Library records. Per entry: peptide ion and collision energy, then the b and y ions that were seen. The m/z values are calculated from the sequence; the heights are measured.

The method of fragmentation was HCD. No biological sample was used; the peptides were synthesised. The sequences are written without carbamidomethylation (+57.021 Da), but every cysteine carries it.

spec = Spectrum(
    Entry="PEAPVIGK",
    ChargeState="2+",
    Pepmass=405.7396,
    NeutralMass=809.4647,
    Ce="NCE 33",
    ms2=[
    (147.11, 46, "y1"),
    (204.13, 99, "y2"),
    (227.10, 100, "b2"),
    (257.17, 4, "y5²⁺"),
    (298.14, 91, "b3"),
    (317.22, 89, "y3"),
    (395.19, 17, "b4"),
    (416.29, 9, "y4"),
    (494.26, 48, "b5"),
    (513.34, 76, "y5"),
    (584.38, 62, "y6"),
    (607.34, 3, "b6"),
    (713.42, 46, "y7")
]
)

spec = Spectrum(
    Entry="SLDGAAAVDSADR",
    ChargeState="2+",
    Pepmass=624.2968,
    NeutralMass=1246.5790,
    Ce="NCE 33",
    ms2=[
    (175.12, 31, "y1"),
    (201.12, 44, "b2"),
    (290.15, 4, "y2"),
    (316.15, 17, "b3"),
    (361.18, 4, "y3"),
    (373.17, 7, "b4"),
    (444.21, 8, "b5"),
    (448.22, 54, "y4"),
    (515.25, 5, "b6"),
    (563.24, 47, "y5"),
    (586.28, 3, "b7"),
    (662.31, 55, "y6"),
    (733.35, 87, "y7"),
    (804.38, 100, "y8"),
    (875.42, 17, "y9"),
    (932.44, 43, "y10"),
    (1047.47, 68, "y11")
]
)

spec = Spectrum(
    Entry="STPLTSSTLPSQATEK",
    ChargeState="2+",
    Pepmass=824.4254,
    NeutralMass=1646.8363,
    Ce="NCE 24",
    ms2=[
    (147.11, 1, "y1"),
    (189.09, 2, "b2"),
    (286.14, 2, "b3"),
    (377.20, 3, "y3"),
    (399.22, 6, "b4"),
    (448.24, 2, "y4"),
    (500.27, 4, "b5"),
    (587.30, 2, "b6"),
    (663.33, 1, "y6"),
    (730.39, 100, "y14²⁺"),
    (760.38, 42, "y7"),
    (775.38, 1, "b8"),
    (780.91, 1, "y15²⁺"),
    (873.47, 9, "y8"),
    (888.47, 2, "b9"),
    (974.52, 8, "y9"),
    (1061.55, 8, "y10"),
    (1148.58, 13, "y11"),
    (1249.63, 12, "y12"),
    (1362.71, 1, "y13"),
    (1459.76, 2, "y14")
]
)

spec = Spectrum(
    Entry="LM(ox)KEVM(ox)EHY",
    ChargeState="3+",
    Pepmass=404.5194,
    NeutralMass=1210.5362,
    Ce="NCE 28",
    ms2=[
    (182.08, 18, "y1"),
    (195.11, 1, "b3²⁺"),
    (259.64, 2, "b4²⁺"),
    (261.13, 4, "b2"),
    (309.17, 2, "b5²⁺"),
    (319.14, 11, "y2"),
    (347.65, 1, "y5²⁺"),
    (389.22, 1, "b3"),
    (448.18, 8, "y3"),
    (476.22, 33, "y7²⁺"),
    (515.74, 7, "b8²⁺"),
    (549.73, 100, "y8²⁺"),
    (595.22, 15, "y4"),
    (617.33, 2, "b5"),
    (694.29, 12, "y5"),
    (823.33, 19, "y6"),
    (893.41, 2, "b7"),
    (951.42, 2, "y7")
]
)

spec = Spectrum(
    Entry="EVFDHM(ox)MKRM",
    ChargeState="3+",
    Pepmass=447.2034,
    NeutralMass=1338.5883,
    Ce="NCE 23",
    ms2=[
    (229.12, 7, "b2"),
    (356.67, 3, "y5²⁺"),
    (425.20, 23, "y6²⁺"),
    (434.25, 1, "y3"),
    (482.71, 27, "y7²⁺"),
    (556.25, 100, "y8²⁺"),
    (565.29, 3, "y4"),
    (595.78, 5, "b9²⁺"),
    (605.78, 7, "y9²⁺")
]
)

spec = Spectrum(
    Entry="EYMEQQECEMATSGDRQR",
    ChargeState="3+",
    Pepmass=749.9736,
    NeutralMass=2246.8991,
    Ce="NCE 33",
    ms2=[
    (175.12, 11, "y1"),
    (230.14, 5, "y3²⁺"),
    (293.11, 39, "b2"),
    (303.18, 8, "y2"),
    (359.68, 3, "y6²⁺"),
    (410.21, 6, "y7²⁺"),
    (424.15, 7, "b3"),
    (445.73, 12, "y8²⁺"),
    (459.28, 25, "y3"),
    (511.25, 21, "y9²⁺"),
    (575.77, 10, "y10²⁺"),
    (655.78, 47, "y11²⁺"),
    (718.36, 3, "y6"),
    (720.30, 62, "y12²⁺"),
    (784.33, 77, "y13²⁺"),
    (848.36, 80, "y14²⁺"),
    (912.88, 100, "y15²⁺"),
    (978.40, 77, "y16²⁺")
]
)

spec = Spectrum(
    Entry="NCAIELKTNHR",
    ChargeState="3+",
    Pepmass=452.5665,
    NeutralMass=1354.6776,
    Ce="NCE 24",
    ms2=[
    (175.12, 4, "y1"),
    (264.14, 2, "y4²⁺"),
    (275.08, 19, "b2"),
    (312.18, 2, "y2"),
    (328.19, 3, "y5²⁺"),
    (346.12, 7, "b3"),
    (384.73, 16, "y6²⁺"),
    (415.22, 1, "b7²⁺"),
    (426.22, 3, "y3"),
    (449.25, 23, "y7²⁺"),
    (459.20, 2, "b4"),
    (505.79, 53, "y8²⁺"),
    (527.27, 14, "y4"),
    (541.31, 100, "y9²⁺"),
    (588.24, 2, "b5"),
    (621.32, 29, "y10²⁺"),
    (655.36, 6, "y5"),
    (768.45, 4, "y6"),
    (897.49, 3, "y7")
]
)

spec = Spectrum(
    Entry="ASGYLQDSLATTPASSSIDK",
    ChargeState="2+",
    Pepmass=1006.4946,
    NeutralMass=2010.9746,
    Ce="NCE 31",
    ms2=[
    (147.11, 4, "y1"),
    (159.08, 3, "b2"),
    (216.10, 6, "b3"),
    (262.14, 11, "y2"),
    (375.22, 6, "y3"),
    (379.16, 20, "b4"),
    (462.26, 12, "y4"),
    (492.25, 14, "b5"),
    (549.29, 14, "y5"),
    (620.30, 7, "b6"),
    (636.32, 17, "y6"),
    (707.36, 5, "y7"),
    (735.33, 6, "b7"),
    (804.41, 100, "y8"),
    (822.36, 3, "b8"),
    (905.46, 34, "y9"),
    (935.45, 4, "b9"),
    (1006.51, 83, "y10"),
    (1077.54, 59, "y11"),
    (1190.63, 21, "y12"),
    (1277.66, 22, "y13"),
    (1392.69, 32, "y14"),
    (1520.74, 13, "y15"),
    (1633.83, 7, "y16")
]
)

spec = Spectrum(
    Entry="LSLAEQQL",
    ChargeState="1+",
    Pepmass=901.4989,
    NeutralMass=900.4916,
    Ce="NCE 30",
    ms2=[
    (132.10, 31, "y1"),
    (201.12, 69, "b2"),
    (260.16, 96, "y2"),
    (314.21, 75, "b3"),
    (385.24, 100, "b4"),
    (388.22, 61, "y3"),
    (514.29, 82, "b5"),
    (588.30, 22, "y5"),
    (642.35, 88, "b6"),
    (701.38, 20, "y6"),
    (770.40, 55, "b7"),
    (788.41, 18, "y7")
]
)

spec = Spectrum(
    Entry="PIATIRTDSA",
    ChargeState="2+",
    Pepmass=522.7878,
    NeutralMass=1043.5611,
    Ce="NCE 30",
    ms2=[
    (177.09, 1, "y2"),
    (211.14, 26, "b2"),
    (282.18, 9, "b3"),
    (383.23, 2, "b4"),
    (434.75, 3, "b8²⁺"),
    (478.26, 3, "b9²⁺"),
    (549.26, 4, "y5"),
    (662.35, 7, "y6"),
    (763.39, 21, "y7"),
    (834.43, 100, "y8"),
    (947.52, 19, "y9")
]
)

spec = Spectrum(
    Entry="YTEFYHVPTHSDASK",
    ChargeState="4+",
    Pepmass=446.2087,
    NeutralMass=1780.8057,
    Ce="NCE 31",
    ms2=[
    (147.11, 19, "y1"),
    (234.14, 20, "y2"),
    (249.12, 16, "y7³⁺"),
    (265.12, 11, "b2"),
    (305.18, 23, "y3"),
    (322.65, 19, "y6²⁺"),
    (360.18, 10, "y10³⁺"),
    (373.18, 7, "y7²⁺"),
    (394.16, 2, "b3"),
    (414.54, 8, "y11³⁺"),
    (420.21, 12, "y4"),
    (421.70, 46, "y8²⁺"),
    (463.56, 11, "y12³⁺"),
    (471.24, 15, "y9²⁺"),
    (506.57, 4, "y13³⁺"),
    (507.24, 44, "y5"),
    (539.77, 21, "y10²⁺"),
    (540.25, 18, "y14³⁺"),
    (621.30, 11, "y11²⁺"),
    (638.29, 1, "b10²⁺"),
    (644.30, 29, "y6"),
    (694.83, 20, "y12²⁺"),
    (704.29, 1, "b5"),
    (745.35, 16, "y7"),
    (759.35, 7, "y13²⁺"),
    (841.35, 2, "b6"),
    (842.40, 100, "y8"),
    (941.47, 17, "y9"),
    (1078.53, 2, "y10")
]
)

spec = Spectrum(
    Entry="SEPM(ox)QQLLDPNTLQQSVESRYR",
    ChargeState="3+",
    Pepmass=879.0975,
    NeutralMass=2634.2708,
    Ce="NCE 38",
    ms2=[
    (175.12, 6, "y1"),
    (217.08, 2, "b2"),
    (291.16, 1, "y4²⁺"),
    (338.18, 2, "y2"),
    (576.79, 2, "y9²⁺"),
    (581.32, 6, "y4"),
    (633.33, 2, "y10²⁺"),
    (683.86, 2, "y11²⁺"),
    (740.88, 2, "y12²⁺"),
    (789.41, 100, "y13²⁺"),
    (846.92, 3, "y14²⁺"),
    (896.46, 1, "y7"),
    (903.46, 4, "y15²⁺"),
    (960.00, 4, "y16²⁺"),
    (1024.03, 2, "y17²⁺"),
    (1024.52, 3, "y8"),
    (1088.06, 2, "y18²⁺"),
    (1152.58, 1, "y9")
]
)